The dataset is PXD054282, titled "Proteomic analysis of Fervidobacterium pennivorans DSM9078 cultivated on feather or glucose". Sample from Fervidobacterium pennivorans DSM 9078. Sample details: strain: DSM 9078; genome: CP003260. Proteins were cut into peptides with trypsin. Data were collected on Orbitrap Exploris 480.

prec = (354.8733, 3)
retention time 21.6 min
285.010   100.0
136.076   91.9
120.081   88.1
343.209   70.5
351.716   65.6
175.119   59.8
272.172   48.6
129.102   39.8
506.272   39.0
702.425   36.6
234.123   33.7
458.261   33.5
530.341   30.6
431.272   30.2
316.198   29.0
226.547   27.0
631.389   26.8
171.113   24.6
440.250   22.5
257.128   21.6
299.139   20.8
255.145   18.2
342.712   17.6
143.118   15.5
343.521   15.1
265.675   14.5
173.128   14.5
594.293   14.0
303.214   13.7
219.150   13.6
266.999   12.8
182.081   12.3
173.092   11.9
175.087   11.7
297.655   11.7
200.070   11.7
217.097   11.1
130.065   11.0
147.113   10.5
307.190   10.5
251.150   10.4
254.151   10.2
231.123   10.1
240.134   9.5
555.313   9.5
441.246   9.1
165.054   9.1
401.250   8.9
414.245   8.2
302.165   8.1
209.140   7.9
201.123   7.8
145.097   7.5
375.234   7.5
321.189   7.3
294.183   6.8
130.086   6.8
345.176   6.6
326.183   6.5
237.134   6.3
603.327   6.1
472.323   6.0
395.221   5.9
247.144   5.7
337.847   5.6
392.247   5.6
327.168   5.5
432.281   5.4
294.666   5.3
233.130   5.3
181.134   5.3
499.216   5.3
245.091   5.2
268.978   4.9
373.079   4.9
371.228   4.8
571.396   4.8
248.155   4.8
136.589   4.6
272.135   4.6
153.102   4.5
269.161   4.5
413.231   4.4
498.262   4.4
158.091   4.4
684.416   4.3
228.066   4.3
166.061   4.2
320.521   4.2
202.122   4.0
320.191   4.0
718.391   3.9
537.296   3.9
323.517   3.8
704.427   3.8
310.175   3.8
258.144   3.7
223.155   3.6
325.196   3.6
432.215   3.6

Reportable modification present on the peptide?
Negative.

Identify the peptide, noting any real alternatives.
NFVATVQKR
ID confidence: 0.99
Alternative assignments: n/a

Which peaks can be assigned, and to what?
175.119: y1, 303.214: y2, 431.272: y3, 530.341: y4, 265.675: y4++, 631.389: y5, 316.198: y5++, 702.425: y6, 351.716: y6++, 401.250: y7++, 158.091: y1-NH3, 414.245: y3-NH3, 307.190: y5-H2O++, 684.416: y6-H2O, 342.712: y6-H2O++, 392.247: y7-H2O++, 245.091: b2-NH3, 234.123: a2, 371.228: internal-VATV, 120.081: immonium F

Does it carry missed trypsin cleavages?
1 altogether: after K8.